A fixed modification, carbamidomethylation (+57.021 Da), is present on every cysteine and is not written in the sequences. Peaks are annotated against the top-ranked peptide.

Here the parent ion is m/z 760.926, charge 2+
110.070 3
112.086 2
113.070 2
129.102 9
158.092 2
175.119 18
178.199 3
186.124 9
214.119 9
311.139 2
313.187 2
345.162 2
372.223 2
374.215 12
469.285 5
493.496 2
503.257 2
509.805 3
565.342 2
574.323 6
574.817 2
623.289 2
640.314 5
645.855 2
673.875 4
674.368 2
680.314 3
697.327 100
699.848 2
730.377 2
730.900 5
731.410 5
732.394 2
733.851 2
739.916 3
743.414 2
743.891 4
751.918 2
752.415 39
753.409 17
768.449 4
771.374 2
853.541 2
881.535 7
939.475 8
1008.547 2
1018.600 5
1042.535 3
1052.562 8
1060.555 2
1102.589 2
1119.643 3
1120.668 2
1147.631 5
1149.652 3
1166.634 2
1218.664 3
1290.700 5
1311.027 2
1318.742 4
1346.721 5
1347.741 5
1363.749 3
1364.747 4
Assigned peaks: 175.12 -> y1 +R; 374.22 -> y3 +AQ; 503.26 -> y4 +E; 640.31 -> y5 +H; 753.41 -> y6 +L; 939.48 -> y7 +W; 1052.56 -> y8 +L; 214.12 -> b2 +NV; 313.19 -> b3 +V; 469.29 -> b4 +R; 768.45 -> b6 +LW; 881.54 -> b7 +L; 1018.60 -> b8 +H; 509.81 -> b8²⁺; 1147.63 -> b9 +E; 574.32 -> b9²⁺; 1218.66 -> b10 +A; 1346.72 -> b11 +Q; 673.88 -> b11²⁺; 158.09 -> y1-NH3; 623.29 -> y5-NH3; 1290.70 -> y10-NH3; 645.86 -> y10-NH3²⁺; 565.34 -> b5-NH3; 186.12 -> a2; 853.54 -> a7; 1119.64 -> a9; 1318.74 -> a11; 751.92 -> precursor-H2O²⁺; 752.42 -> precursor-NH3²⁺; 110.07 -> immonium H; 112.09 -> immonium R-NH3
Peptide: NVVRLWLHEAQR (99%)
Mods: none
Calculated monoisotopic mass: 1519.8372 Da
Intensity explained: 52%
Backbone bonds with an ion: 10 of 11

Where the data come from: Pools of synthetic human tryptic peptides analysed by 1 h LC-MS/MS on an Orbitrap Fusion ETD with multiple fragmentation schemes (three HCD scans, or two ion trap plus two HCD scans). Sample details: run type: standard. Fragmentation by HCD. The peptides are synthetic standards.